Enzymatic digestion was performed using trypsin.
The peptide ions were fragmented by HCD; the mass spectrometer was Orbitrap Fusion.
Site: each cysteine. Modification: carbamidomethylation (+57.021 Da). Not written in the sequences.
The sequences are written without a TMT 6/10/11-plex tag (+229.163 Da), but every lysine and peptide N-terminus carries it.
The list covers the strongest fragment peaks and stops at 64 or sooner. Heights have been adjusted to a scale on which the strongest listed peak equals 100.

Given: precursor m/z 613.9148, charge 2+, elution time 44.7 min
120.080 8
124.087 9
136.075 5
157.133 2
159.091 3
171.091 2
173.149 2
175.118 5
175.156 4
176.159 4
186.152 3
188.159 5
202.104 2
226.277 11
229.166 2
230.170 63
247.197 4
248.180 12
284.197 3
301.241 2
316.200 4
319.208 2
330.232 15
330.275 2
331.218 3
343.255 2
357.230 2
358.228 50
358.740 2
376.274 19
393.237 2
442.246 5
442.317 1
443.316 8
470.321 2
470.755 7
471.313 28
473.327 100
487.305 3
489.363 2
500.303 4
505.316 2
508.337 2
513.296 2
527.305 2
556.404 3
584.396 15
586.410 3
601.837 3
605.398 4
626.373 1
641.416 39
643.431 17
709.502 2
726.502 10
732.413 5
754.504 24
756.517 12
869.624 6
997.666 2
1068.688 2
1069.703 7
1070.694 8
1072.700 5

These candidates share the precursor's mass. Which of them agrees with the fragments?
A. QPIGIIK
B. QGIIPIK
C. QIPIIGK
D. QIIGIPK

QIIGIPK (D). Ion matches (b and y): 4 for A, 5 for B, 5 for C and 10 for D.

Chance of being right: 99%
Fragment matches: 230.170 -> cleaved tag, 284.197 -> internal IIG, 330.232 -> a1, 358.228 -> b1, 376.274 -> y1, 443.316 -> a2, 471.313 -> b2, 473.327 -> y2, 556.404 -> a3, 584.396 -> b3, 586.410 -> y3, 605.398 -> p-NH3^2+, 641.416 -> b4, 643.431 -> y4, 726.502 -> a5, 754.504 -> b5, 756.517 -> y5